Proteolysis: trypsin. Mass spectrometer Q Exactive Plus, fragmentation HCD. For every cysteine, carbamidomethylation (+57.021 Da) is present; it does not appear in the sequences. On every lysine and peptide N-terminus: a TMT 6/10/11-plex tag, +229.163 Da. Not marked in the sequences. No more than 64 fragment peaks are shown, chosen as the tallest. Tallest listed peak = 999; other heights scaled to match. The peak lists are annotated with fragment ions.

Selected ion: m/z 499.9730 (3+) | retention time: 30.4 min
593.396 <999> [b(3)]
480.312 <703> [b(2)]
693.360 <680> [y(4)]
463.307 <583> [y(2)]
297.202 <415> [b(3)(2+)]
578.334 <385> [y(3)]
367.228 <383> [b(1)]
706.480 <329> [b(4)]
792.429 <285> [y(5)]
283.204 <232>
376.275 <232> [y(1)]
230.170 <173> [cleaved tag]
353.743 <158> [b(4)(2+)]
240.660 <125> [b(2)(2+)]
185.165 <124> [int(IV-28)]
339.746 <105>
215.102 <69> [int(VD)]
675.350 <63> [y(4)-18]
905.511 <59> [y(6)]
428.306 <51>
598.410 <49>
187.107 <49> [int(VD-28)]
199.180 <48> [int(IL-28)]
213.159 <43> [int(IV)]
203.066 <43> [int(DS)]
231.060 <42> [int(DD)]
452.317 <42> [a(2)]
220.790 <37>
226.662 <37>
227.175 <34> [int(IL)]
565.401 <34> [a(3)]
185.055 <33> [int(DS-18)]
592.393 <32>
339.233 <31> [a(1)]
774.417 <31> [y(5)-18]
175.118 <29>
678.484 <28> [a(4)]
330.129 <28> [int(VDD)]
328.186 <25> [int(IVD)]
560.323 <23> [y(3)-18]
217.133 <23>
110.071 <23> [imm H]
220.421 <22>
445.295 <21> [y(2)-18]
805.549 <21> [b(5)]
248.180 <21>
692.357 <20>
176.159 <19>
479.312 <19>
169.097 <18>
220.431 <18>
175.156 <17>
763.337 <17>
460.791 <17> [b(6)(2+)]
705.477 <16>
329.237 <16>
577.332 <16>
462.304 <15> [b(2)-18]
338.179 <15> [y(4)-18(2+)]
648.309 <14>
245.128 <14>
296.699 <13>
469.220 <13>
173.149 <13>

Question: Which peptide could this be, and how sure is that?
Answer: HILIVDDSK (99%)